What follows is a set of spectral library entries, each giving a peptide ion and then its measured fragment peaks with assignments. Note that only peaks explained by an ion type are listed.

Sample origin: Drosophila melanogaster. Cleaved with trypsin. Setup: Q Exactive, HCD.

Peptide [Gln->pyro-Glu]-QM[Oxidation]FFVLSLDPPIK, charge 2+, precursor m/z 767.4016
120.081 [2834] [Imm-F] 129.102 [1193] [y1-H2O] 130.086 [395] [y1-NH3] 147.113 [782] [y1] 195.075 [386] [b2-CH4SO]
201.123 [659] [internal LS] 229.117 [486] [internal LD] 259.074 [3210] [b2] 267.148 [1013] [internal FF-CO] 295.143 [399] [internal FF]
308.196 [527] [internal PPI] 357.249 [963] [y3] 378.147 [1285] [a3] 406.142 [6279] [b3] 436.293 [539] [y4-H2O]
454.302 [10000] [y4] 525.217 [1610] [a4] 553.211 [2073] [b4] 652.276 [489] [b5] 769.444 [1305] [y7]
882.528 [1605] [y8] 981.590 [615] [y9]
Reliability: 99%

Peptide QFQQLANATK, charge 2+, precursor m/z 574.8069
101.071 [5151] [a1] 120.081 [4636] [Imm-F] 129.102 [10000] [y1-H2O] 130.086 [3220] [y1-NH3] 147.113 [5630] [y1]
186.088 [2269] [internal AN] 248.138 [2561] [a2] 248.160 [3225] [y2] 257.124 [1404] [internal QQ] 258.123 [1830] [b2-H2O]
259.106 [2542] [b2-NH3] 276.132 [1592] [b2] 319.197 [1722] [y3] 387.164 [3438] [b3-NH3] 404.191 [1368] [b3]
433.240 [2174] [y4] 504.278 [4233] [y5] 514.241 [1317] [b4-H2O] 565.799 [2732] [parent-H2O 2+] 617.362 [3071] [y6]
728.395 [1752] [y7-NH3] 745.421 [1642] [y7] 856.453 [1743] [y8-NH3]
Reliability: 99%

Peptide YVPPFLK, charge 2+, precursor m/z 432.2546
120.081 [1493] [Imm-F] 129.102 [986] [y1-H2O] 130.086 [471] [y1-NH3] 136.076 [10000] [Imm-Y] 147.113 [703] [y1]
167.118 [185] [internal PP-CO] 195.113 [407] [internal PP] 235.144 [6401] [a2] 242.186 [185] [y2-H2O] 245.128 [1282] [b2-H2O]
260.196 [975] [y2] 263.139 [505] [b2] 301.189 [1203] [y5 2+] 342.180 [1309] [b3-H2O] 358.212 [647] [internal PFL]
407.266 [530] [y3] 455.265 [1046] [internal PPFL] 504.317 [2423] [y4] 601.370 [4797] [y5]
Reliability: 99%

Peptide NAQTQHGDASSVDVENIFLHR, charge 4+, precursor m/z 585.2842
101.071 [2108] [Imm-Q] 102.055 [2157] [Imm-E] 110.072 [4238] [Imm-H] 120.081 [3992] [Imm-F] 158.092 [7319] [a2]
159.112 [1573] [internal SV-CO] 175.119 [5767] [y1] 186.087 [2578] [b2] 187.108 [5205] [internal SV] 215.102 [2561] [internal VD]
244.092 [1151] [internal EN] 302.134 [1595] [internal SVD] 312.178 [3452] [y2] 425.262 [4146] [y3] 572.330 [10000] [y4]
685.413 [3047] [y5] 799.458 [5923] [y6] 911.479 [1459] [y7-NH3] 928.499 [5254] [y7] 1027.569 [1587] [y8]
1142.596 [2529] [y9]
Reliability: 99%